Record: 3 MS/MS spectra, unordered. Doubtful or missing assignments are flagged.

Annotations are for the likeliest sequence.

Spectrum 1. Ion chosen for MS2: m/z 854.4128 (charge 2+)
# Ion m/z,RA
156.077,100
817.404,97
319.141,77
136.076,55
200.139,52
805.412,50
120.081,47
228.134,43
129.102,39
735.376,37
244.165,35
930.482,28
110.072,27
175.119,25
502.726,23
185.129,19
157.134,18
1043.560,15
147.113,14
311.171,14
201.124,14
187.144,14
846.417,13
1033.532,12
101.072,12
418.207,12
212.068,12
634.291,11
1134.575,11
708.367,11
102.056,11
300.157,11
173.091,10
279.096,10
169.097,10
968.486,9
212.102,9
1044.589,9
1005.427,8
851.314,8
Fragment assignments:
imm. Q: 101.072
imm. H: 110.072
imm. F: 120.081
imm. Y: 136.076
y1: 156.077
a2: 157.134
b2: 185.129
b3: 300.157
y2: 319.141
y3: 418.207
y6: 735.376
y7-NH3: 846.417
y9: 1033.532
y10: 1134.575
Possible identities:
#1 LADNC[Carbamidomethyl]TGLQGFLVYH (0.99)

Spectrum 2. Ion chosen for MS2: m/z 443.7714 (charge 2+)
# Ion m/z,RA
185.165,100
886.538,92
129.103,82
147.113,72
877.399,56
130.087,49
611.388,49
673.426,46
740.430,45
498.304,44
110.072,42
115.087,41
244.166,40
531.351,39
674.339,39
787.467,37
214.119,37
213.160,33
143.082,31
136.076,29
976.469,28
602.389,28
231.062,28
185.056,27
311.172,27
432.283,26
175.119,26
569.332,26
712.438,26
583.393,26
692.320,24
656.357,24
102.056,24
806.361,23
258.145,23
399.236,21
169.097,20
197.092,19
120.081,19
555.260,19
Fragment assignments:
y1-H2O: 129.103
y1-NH3: 130.087
y1: 147.113
b2-NH3: 197.092
b2: 214.119
y4: 432.283
y5: 531.351
y6: 602.389
y7: 673.426
a8: 712.438
b8: 740.430
y8: 787.467
precursor: 886.538
Possible identities:
#1 VNAAVATIK (0.99)

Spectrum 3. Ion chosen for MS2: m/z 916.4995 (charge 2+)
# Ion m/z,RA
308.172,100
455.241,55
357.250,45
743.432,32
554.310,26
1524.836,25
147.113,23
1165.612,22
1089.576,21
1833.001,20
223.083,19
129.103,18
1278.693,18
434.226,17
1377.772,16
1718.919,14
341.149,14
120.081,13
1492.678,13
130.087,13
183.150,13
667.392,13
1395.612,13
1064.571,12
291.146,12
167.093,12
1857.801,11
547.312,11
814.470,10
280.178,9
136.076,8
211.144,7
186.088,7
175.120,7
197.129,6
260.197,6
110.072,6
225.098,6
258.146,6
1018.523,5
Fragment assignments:
imm. H: 110.072
imm. F: 120.081
y1-H2O: 129.103
y1-NH3: 130.087
imm. Y: 136.076
y1: 147.113
int PV: 197.129
y2-H2O: 258.146
a2: 280.178
b2: 308.172
y4: 434.226
b3: 455.241
y5: 547.312
b4: 554.310
b5: 667.392
y7: 743.432
y8: 814.470
y10: 1064.571
b9: 1089.576
y11: 1165.612
y12: 1278.693
y13: 1377.772
y14: 1524.836
y15: 1718.919
Possible identities:
#1 IH[Carbamidomethyl]FVLTSYAPVISAEK (0.80)
#2 [Carbamidomethyl]-IHFVLTSYAPVISAEK (0.10)

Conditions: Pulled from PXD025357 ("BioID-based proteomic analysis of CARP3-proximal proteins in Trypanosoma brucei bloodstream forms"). This one is from Trypanosoma brucei. Peptides were produced with trypsin as the protease. Instrument of acquisition: Q Exactive. Peaks come from MaxQuant's processed lists, in which most multiply charged fragments are given as 1+.